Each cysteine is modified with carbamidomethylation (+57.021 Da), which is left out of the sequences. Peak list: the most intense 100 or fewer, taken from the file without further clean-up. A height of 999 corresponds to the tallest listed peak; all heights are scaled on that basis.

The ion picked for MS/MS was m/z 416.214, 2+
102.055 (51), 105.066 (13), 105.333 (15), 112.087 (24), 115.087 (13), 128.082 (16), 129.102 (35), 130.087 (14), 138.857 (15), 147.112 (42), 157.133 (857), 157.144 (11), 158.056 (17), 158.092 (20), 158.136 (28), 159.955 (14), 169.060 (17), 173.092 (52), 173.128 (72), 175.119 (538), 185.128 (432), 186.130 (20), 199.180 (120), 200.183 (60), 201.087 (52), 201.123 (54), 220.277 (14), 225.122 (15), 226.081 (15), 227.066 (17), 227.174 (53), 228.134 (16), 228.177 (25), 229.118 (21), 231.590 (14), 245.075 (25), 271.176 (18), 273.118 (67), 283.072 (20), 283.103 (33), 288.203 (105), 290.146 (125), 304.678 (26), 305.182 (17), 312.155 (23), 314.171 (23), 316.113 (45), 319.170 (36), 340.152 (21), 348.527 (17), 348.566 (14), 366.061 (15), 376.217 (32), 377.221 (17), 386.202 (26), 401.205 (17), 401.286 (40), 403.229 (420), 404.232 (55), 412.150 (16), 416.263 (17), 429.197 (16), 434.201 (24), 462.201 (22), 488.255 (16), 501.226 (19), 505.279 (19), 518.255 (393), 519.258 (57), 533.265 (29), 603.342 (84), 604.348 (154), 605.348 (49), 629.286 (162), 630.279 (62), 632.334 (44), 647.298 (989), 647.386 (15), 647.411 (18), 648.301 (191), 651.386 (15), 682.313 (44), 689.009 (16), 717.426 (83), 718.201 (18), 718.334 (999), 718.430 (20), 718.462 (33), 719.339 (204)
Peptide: LAEDIDR
Certainty: firm, 99%
Other possibilities: none close
PTMs: none
Theoretical neutral mass: 830.4134 Da
Cleavages seen: 6 of 6
Protein match: AAA+ ATPase domain-containing protein (AXG93_2090s1200, A0A176W9Q2)
Protein positions: 626-632
Measured neutral mass: 830.413 Da
Order not fixed by the main ion series: none
Labelled peaks:
- imm(E), 102.055
- imm(R-17), 112.087
- a2, 157.133
- y1-17, 158.092
- AE-28 internal, 173.092
- y1, 175.119
- b2, 185.128
- b2 13C, 186.130
- AE internal, 201.087
- DI-28 internal, 201.123
- ED-18 internal, 227.066
- DI internal, 229.118
- ED internal, 245.075
- y2-17, 273.118
- y2, 290.146
- b3, 314.171
- AED internal, 316.113
- y3-17, 386.202
- a4, 401.205
- y3, 403.229
- y3 13C, 404.232
- b4, 429.197
- y4-17, 501.226
- y4, 518.255
- y4 13C, 519.258
- y5-18, 629.286
- y5, 647.298
- y5 13C, 648.301
- y6, 718.334
- y6 13C, 719.339

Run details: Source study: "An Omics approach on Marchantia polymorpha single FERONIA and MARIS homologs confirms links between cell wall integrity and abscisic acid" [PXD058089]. The sample material stems from Marchantia polymorpha. Experimental condition: run type: fraction series; material: thallus with rhizoids; pooled conditions: Tak-1, Tak-2, Mpfer-1, Mpmri-1; extract: strong cation exchange fractionation; fraction: SCX fraction 5. The proteins were cleaved with trypsin. These are HCD spectra acquired on Q Exactive Plus.